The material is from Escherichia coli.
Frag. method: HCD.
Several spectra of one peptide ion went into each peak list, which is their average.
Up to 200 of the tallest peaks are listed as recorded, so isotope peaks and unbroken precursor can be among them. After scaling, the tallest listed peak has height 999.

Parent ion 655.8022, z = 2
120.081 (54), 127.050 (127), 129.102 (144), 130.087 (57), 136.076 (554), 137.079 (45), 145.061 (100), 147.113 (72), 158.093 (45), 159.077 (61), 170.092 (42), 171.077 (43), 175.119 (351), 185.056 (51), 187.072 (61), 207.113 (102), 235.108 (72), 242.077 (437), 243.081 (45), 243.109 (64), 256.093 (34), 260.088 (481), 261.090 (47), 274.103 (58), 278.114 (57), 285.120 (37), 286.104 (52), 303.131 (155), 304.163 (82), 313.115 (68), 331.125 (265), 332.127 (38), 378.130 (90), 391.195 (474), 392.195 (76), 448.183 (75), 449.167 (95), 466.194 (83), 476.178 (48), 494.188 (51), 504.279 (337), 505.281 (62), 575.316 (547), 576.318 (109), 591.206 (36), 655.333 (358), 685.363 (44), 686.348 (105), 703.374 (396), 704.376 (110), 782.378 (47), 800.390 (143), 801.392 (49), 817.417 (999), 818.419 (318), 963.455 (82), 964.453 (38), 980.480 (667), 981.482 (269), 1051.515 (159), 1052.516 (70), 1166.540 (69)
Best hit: GSDAYNQALSER [0.99]
Modified residues: none; Calculated monoisotopic mass: 1309.5899 Da; Bond coverage: 10 of 11
Peak assignments:
817.417  y7
980.480  y8
136.076  immonium Y
575.316  y5
260.088  b3
391.195  y3
242.077  b3-H2O
703.374  y6
175.119  y1
504.279  y4
818.419  y7 M+1
981.482  y8 M+1
331.125  b4
1051.515  y9
303.131  a4
800.390  y7-NH3
127.050  b2-H2O
704.376  y6 M+1
576.318  y5 M+1
686.348  y6-NH3
207.113  AY-CO internal
145.061  b2
466.194  a5
963.455  y8-NH3
304.163  y2
392.195  y3 M+1
235.108  AY internal
1052.516  y9 M+1
1166.540  y10
313.115  b4-H2O
243.109  NQ internal
505.281  y4 M+1
159.077  DA-CO internal
187.072  DA internal
274.103  SDA internal
278.114  YN internal
494.188  b5
801.392  y7-NH3 M+1
476.178  b5-H2O
261.090  b3 M+1
243.081  b3-H2O M+1
158.093  y1-NH3
137.079  immonium Y M+1
685.363  y6-H2O
964.453  y8-NH3 M+1
332.127  b4 M+1
591.206  b6-NH3
256.093  SDA-H2O internal